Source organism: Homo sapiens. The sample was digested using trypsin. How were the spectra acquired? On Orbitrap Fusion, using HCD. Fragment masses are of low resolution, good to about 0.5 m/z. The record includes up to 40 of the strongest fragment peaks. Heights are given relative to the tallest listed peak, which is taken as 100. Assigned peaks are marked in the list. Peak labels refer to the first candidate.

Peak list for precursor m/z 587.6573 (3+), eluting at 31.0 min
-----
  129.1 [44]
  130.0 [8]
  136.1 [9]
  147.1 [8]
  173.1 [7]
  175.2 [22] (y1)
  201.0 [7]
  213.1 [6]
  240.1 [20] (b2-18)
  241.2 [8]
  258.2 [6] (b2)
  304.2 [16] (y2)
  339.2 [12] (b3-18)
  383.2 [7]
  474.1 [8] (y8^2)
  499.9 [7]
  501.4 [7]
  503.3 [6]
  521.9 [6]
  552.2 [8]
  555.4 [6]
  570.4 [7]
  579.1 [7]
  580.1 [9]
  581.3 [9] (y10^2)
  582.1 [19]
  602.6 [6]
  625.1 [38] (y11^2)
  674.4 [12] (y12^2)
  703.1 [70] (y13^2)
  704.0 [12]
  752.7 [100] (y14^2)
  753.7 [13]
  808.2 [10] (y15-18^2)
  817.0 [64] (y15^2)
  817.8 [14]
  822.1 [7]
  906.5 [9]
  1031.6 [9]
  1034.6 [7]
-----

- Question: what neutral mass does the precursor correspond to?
  1759.950 Da; that is (m/z − 1.00728) times 3.

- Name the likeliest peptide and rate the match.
  #1 KEVGVSITGTTVREER (prob. 0.99)